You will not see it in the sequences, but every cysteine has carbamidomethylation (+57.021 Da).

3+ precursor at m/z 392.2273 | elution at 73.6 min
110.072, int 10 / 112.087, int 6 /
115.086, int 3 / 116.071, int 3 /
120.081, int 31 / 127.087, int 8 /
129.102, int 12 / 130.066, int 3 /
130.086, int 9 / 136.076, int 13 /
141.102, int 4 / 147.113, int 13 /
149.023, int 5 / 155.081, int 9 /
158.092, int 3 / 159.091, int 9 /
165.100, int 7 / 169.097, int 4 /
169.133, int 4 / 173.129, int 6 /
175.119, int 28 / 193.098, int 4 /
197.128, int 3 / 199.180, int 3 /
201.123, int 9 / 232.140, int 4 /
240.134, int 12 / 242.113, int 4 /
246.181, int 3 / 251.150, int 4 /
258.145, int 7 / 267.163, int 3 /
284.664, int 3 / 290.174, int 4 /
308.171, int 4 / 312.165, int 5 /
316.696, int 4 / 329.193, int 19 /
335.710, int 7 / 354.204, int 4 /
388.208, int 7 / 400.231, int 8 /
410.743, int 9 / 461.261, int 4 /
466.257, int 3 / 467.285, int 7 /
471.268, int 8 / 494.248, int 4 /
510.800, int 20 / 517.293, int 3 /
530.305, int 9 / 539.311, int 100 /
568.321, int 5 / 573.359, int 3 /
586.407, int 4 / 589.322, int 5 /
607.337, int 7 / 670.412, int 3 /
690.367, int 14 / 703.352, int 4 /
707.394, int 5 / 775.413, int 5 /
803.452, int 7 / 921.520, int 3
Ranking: {"PGSLLTQFRR": "99%"}
Molecular formula: C52H87N17O14
Theoretical neutral mass: 1173.6618 Da
Explained intensity: 57%
Backbone bonds with an ion: 6 of 9
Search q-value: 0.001
Species: Mus musculus
Residues the ladder does not order: T6-R9
What each peak is:
539.311: y9(2+)
120.081: imm F
175.119: y1
510.800: y8(2+)
690.367: y5-NH3
240.134: internal GSL-H2O
530.305: y9-H2O(2+)
155.081: b2
201.123: internal SL
410.743: y6(2+)
127.087: a2
803.452: y6-NH3
258.145: internal GSL
467.285: y7(2+)
173.129: internal SL-CO
112.087: imm R-NH3
589.322: y4-NH3
707.394: y5
242.113: b3
354.204: y5(2+)
461.261: y3-NH3
158.092: y1-NH3

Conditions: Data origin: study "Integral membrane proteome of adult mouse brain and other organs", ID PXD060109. The sample analysed here came from Mus musculus. Conditions of this sample: genotype: wild type; material: intestine; extract: integral membrane fraction (carbonate-extracted); time: adult. Proteolysis was carried out with trypsin.